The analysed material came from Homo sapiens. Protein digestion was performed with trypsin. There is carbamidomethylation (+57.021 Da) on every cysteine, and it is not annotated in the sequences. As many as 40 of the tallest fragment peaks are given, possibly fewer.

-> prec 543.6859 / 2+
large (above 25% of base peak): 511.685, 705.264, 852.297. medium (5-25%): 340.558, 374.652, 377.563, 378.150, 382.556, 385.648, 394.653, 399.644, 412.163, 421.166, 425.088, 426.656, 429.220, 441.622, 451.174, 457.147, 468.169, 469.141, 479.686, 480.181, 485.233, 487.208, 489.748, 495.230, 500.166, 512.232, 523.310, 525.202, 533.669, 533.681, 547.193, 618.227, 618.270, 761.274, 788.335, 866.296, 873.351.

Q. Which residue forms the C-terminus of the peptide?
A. Arginine, written R.

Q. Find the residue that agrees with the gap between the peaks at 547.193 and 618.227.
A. A residue mass of 71.037, that of alanine (A), matches the observed gap of 71.034.

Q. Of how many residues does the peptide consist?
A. Length: 8 residues.

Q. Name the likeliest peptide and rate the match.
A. SM(ox)M(ox)SAY(ph)ER (prob. 0.99)

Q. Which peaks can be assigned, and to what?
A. [(394.653, "y6-CH4SO^2"), (426.656, "y6^2"), (468.169, "y7-CH4SO^2"), (469.141, "b4"), (500.166, "y7^2"), (511.685, "p-CH4SO^2"), (547.193, "y3"), (618.227, "y4"), (705.264, "y5"), (852.297, "y6")]

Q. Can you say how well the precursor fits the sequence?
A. From the calculated m/z, 543.6852, an error of +1.2 ppm follows.

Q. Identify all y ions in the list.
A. y3, y4, y5, y6 and y7.